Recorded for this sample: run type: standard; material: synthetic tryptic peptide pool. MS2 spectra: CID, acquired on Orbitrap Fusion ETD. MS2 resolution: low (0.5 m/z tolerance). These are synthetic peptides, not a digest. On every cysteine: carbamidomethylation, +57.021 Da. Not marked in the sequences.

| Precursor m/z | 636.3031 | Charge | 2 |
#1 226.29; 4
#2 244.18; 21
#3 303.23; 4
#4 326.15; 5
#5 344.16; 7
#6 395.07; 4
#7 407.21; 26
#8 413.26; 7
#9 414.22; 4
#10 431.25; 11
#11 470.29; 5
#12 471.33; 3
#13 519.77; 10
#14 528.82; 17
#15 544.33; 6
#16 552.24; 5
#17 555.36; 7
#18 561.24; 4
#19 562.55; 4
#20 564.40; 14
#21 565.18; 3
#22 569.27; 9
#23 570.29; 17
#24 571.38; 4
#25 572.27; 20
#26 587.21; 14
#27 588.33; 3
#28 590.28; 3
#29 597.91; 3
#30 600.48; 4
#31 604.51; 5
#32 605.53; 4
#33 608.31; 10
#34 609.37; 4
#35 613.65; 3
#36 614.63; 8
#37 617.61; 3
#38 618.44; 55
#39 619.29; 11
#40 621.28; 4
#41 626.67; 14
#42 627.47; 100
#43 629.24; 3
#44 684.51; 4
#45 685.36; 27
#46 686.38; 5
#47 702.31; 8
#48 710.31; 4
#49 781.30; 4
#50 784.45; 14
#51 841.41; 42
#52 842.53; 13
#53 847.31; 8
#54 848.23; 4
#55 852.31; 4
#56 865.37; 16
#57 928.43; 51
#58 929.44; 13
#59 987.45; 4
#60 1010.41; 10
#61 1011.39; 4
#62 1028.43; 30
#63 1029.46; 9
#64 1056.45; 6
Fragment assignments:
244.18 → y2+
326.15 → b4-H2O+
344.16 → b4+
407.21 → y3+
413.26 → b5-H2O+
431.25 → b5+
470.29 → b6-H2O+
519.77 → y9-H2O++
528.82 → y9++
552.24 → y4-H2O+
564.40 → y10++
569.27 → b7-H2O+
570.29 → y4+
571.38 → y4+ 13C
587.21 → b7+
588.33 → b7+ 13C
627.47 → precursor-H2O++
685.36 → y5+
686.38 → y5+ 13C
702.31 → b8+
784.45 → y6+
841.41 → y7+
842.53 → y7+ 13C
847.31 → b9-H2O+
848.23 → b9-H2O+ 13C
865.37 → b9+
928.43 → y8+
929.44 → y8+ 13C
1010.41 → b10-H2O+
1028.43 → b10+
1029.46 → b10+ 13C
1056.45 → y9+
Proposed peptides: {"GSAQSGVDYYPK": "99%"}
Mods: none | Calculated monoisotopic mass: 1270.5830 Da | Mass error: +6.8 ppm | Intensity explained: 71% | Backbone bonds with an ion: 9 of 11 | Stretches of unproven order: G1-S2, P11-K12